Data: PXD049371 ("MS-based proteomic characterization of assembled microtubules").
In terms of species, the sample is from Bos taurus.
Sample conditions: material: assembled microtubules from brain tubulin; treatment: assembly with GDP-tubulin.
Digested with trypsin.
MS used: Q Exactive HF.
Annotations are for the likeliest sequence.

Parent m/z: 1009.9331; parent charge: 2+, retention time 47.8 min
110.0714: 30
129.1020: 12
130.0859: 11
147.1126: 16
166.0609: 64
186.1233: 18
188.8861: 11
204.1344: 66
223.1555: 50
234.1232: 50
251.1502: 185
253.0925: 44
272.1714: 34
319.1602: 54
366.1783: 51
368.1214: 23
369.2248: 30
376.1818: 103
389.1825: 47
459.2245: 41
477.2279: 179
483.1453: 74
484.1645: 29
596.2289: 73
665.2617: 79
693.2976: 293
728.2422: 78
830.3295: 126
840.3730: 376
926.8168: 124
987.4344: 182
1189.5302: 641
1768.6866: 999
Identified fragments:
ion	m/z
y1	147.1126
y2	204.1344
y3	319.1602
y4	376.1818
y5	477.2279
y7	693.2976
y8	840.3730
y9	987.4344
y11	1189.5302
y16	1768.6866
b2	251.1502
b3	366.1783
b5	596.2289
b7	830.3295
y1-H2O	129.1020
y1-NH3	130.0859
y2-H2O	186.1233
y5-H2O	459.2245
b6-H2O	665.2617
a2	223.1555
int(HD)	253.0925
int(HDD)	368.1214
int(HDDD)	483.1453
immonium H	110.0714
Peptide: IHDDDSFTTFFSETGN(+0.98)GK
Certainty: firm
Next best: -
Modified residues: deamidation on N16
Chemical formula: C88H123N21O34
Theoretical neutral mass: 2017.8541 Da
Precursor error: -1.2 ppm
Bonds covered: 12 of 17
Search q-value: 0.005
From protein: Tubulin alpha-8 chain (TUBA8, Q2HJB8)
Taxon: Bos taurus
Precursor neutral mass: 2017.852 Da
Order not shown by the fragments: I1-H2, S6-F7, S12-E13